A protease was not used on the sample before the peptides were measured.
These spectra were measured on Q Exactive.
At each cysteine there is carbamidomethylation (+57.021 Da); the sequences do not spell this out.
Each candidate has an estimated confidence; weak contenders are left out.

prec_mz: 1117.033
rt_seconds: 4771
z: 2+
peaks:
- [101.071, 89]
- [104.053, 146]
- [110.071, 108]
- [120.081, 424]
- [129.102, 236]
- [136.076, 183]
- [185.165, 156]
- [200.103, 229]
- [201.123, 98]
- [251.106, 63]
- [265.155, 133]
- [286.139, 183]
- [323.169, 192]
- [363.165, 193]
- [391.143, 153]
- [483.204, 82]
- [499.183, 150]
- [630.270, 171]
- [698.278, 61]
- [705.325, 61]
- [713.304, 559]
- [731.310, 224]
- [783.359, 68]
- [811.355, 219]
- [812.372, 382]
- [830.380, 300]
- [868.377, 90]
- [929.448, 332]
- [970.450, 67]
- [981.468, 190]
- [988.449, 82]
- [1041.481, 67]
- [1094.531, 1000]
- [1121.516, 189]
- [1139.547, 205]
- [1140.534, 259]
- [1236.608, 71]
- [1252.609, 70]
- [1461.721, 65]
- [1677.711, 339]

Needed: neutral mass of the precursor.
2232.051 Da, from (m/z − 1.00728) × 2.

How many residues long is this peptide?
Residue count: 20.

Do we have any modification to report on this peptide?
Nope.

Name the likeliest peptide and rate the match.
AQYYGDIGIGTPPQCFTVVF, 0.99

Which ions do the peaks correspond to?
* 265.155 = y2
* 1094.531 = y9
* 1252.609 = y11
* 200.103 = b2
* 363.165 = b3
* 698.278 = b6
* 811.355 = b7
* 868.377 = b8
* 981.468 = b9
* 1139.547 = b11
* 1236.608 = b12
* 1461.721 = b14
* 1121.516 = b11-H2O
* 201.123 = TV internal
* 286.139 = GDI internal
* 323.169 = PPQ internal
* 483.204 = PPQC internal
* 499.183 = YYGD internal
* 630.270 = PPQCF internal
* 101.071 = immonium Q
* 120.081 = immonium F
* 136.076 = immonium Y

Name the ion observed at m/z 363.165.
The peak at m/z 363.165 is b3: the first 3 residues (AQY), charge 1+.

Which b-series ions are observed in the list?
b2, b3, b6, b7, b8, b9, b11, b12 and b14.

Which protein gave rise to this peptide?
Cathepsin D (Ctsd, P18242), residues 77 to 96.